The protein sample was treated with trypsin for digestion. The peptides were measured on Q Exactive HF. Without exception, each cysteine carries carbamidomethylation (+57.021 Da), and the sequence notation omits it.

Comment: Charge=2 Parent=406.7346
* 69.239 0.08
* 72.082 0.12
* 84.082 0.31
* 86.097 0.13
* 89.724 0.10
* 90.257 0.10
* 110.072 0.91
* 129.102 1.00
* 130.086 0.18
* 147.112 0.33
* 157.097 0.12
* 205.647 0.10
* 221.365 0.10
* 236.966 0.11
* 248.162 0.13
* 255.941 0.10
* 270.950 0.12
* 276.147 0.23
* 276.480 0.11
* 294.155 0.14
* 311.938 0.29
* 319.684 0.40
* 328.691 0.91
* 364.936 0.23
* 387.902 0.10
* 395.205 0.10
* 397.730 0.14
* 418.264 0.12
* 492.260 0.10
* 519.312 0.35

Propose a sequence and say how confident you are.
1. GVHTLGTK (0.99)

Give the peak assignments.
72.082 imm(V)
84.082 imm(K-NH3)
86.097 imm(L/I)
110.072 imm(H)
129.102 a2
130.086 y1-NH3
147.112 y1
157.097 b2
248.162 y2
276.147 b3-H2O
294.155 b3
319.684 y6-H2O^2
328.691 y6^2
395.205 b4
397.730 precursor-H2O^2
418.264 y4
519.312 y5

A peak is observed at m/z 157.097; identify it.
The peak at m/z 157.097 is the ion b2, which here means the first 2 residues (GV), charge 1+.

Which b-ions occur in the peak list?
b2, b3 and b4.